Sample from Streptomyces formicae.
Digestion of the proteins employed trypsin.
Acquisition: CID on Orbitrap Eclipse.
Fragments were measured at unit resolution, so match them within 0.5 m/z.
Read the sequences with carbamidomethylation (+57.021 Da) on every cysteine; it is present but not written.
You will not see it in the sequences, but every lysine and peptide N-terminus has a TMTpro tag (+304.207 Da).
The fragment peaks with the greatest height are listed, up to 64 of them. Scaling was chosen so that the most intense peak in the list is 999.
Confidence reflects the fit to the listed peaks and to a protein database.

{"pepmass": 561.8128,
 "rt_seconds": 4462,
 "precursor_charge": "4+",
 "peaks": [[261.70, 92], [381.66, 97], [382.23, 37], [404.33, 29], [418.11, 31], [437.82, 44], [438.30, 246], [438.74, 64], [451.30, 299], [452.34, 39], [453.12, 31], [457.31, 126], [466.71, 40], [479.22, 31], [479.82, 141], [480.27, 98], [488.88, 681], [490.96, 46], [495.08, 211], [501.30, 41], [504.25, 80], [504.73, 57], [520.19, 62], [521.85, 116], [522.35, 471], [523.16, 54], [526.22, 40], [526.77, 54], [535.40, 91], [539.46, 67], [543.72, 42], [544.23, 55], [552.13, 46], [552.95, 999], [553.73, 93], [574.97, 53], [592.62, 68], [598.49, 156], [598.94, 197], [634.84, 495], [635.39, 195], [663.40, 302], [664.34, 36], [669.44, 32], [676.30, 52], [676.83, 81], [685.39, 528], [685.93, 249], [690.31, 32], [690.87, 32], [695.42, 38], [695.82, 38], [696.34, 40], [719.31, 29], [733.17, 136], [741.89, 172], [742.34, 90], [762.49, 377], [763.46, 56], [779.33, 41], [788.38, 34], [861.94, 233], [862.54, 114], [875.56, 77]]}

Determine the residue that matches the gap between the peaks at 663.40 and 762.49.
The gap is 99.09, which matches valine (V), residue mass 99.07.

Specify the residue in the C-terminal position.
K = lysine.

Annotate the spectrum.
451.30 is y1 +K | 522.35 is y2 +A | 261.70 is y2^2+ | 669.44 is y3 +F | 634.84 is y9^2+ | 685.39 is y10^2+ +T | 457.31 is y10^3+ | 741.89 is y11^2+ +L | 495.08 is y11^3+ | 404.33 is b1 +V | 663.40 is b4 +SGD | 762.49 is b5 +V | 788.38 is b13^2+ | 861.94 is b14^2+ +F | 452.34 is y1 isotope | 523.16 is y2 isotope | 664.34 is b4 isotope | 763.46 is b5 isotope

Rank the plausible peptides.
VSGDVLTFNGGHSFAK (99%)

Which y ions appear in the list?
y1, y2, y3, y9, y10 and y11.

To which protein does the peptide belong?
GH64 domain-containing protein (KY5_7068c, A0A291QKP8), residues 288 to 303.